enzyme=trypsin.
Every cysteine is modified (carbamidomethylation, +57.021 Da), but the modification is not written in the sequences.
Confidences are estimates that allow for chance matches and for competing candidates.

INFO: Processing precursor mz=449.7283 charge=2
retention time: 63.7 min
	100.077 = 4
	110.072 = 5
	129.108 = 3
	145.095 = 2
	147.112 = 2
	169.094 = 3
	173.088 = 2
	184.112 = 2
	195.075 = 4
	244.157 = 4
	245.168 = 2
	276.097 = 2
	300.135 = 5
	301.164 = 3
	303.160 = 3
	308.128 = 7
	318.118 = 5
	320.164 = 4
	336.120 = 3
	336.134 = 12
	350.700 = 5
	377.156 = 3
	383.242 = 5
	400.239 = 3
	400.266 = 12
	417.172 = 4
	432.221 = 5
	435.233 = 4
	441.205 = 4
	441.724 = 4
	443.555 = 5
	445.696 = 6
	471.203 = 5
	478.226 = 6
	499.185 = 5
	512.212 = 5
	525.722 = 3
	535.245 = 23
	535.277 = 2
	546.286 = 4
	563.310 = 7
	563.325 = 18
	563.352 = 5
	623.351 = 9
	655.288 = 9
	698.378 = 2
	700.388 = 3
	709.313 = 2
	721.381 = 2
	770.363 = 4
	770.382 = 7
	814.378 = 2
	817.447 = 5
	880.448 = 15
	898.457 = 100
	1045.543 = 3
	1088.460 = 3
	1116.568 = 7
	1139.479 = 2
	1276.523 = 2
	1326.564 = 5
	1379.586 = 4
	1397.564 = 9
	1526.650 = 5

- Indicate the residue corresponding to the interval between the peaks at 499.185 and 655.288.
  The distance between the peaks is 156.103, which fits the residue mass of arginine (R), 156.101.

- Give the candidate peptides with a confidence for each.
  (pyro)-QSHYRPK
Est. probability: 0.99

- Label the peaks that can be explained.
  110.072 immonium H, 147.112 y1, 318.118 b3-18, 336.134 b3, 350.700 y5(2+), 383.242 y3-17, 400.266 y3, 499.185 b4, 563.325 y4, 655.288 b5, 700.388 y5, 770.382 y6-17

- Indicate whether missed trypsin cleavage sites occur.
  No, none.